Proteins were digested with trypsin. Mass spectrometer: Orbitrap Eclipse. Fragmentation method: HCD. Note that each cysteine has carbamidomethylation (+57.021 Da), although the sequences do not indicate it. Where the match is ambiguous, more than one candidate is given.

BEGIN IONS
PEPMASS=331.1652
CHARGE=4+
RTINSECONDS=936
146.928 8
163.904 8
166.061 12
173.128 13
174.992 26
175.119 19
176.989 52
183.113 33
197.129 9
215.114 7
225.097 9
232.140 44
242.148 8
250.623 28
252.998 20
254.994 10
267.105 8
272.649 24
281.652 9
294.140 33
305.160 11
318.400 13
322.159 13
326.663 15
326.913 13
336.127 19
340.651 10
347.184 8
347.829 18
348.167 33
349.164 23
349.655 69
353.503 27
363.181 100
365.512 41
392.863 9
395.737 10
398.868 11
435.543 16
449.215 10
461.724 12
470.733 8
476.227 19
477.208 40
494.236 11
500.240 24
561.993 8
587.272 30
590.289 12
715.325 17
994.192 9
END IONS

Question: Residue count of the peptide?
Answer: It contains 11 residues.

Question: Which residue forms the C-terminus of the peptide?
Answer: R, that is, arginine.

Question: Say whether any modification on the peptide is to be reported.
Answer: None.

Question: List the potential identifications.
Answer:
1. QVHEIQSHMGR	99%

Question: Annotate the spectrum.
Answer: 175.119 = y1, 215.114 = y2-NH3, 225.097 = SH internal, 232.140 = y2, 242.148 = IQ internal, 250.623 = y4++, 294.140 = y5++, 326.663 = prec-H2O++++, 326.913 = prec-NH3++++, 347.184 = b3-H2O, 348.167 = b3-NH3, 349.164 = y6-H2O++, 349.655 = y6-NH3++, 363.181 = y3, 365.512 = y9+++, 476.227 = b4-H2O, 477.208 = b4-NH3, 494.236 = b4, 500.240 = y4, 587.272 = y5, 590.289 = b5-NH3, 715.325 = y6

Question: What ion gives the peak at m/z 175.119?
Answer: The ion y1 gives the peak at m/z 175.119; it corresponds to the last residue (R), charge 1+.

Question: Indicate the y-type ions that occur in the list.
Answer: y1, y2, y3, y4, y5, y6 and y9.

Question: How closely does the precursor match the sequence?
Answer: The error is -3.0 ppm, given a calculated m/z of 331.1662.